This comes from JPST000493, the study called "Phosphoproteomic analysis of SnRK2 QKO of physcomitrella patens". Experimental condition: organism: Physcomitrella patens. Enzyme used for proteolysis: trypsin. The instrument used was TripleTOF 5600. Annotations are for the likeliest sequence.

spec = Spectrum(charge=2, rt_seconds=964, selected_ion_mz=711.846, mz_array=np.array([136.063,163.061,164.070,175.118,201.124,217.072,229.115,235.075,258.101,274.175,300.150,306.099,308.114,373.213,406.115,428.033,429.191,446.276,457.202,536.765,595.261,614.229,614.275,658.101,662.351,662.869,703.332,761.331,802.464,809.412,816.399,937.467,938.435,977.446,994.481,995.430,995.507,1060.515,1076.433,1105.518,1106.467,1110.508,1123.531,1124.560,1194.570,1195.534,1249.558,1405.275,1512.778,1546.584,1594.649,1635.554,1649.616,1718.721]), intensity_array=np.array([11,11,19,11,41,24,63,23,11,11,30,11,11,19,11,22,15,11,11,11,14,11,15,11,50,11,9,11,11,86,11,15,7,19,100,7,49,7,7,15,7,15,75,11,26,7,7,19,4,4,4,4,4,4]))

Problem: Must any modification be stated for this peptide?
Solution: No.

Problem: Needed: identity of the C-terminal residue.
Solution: Arginine, R.

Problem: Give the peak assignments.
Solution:
175.118 → y1+
446.276 → y4+
662.351 → y6+
809.412 → y7+
937.467 → y8+
994.481 → y9+
1123.531 → y10+
1194.570 → y11+
229.115 → b2+
300.150 → b3+
429.191 → b4+
614.275 → b6+
761.331 → b7+
977.446 → y9-NH3+
1105.518 → y10-H2O+
201.124 → a2+
703.332 → precursor-NH3++

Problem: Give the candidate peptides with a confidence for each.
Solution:
  DLAEGQFSEATVR | secure

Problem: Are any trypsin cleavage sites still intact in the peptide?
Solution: No.

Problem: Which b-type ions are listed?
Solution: b2, b3, b4, b6 and b7.

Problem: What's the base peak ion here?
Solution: What appears at m/z 994.481 is y9+, namely the last 9 residues (GQFSEATVR), charge 1+.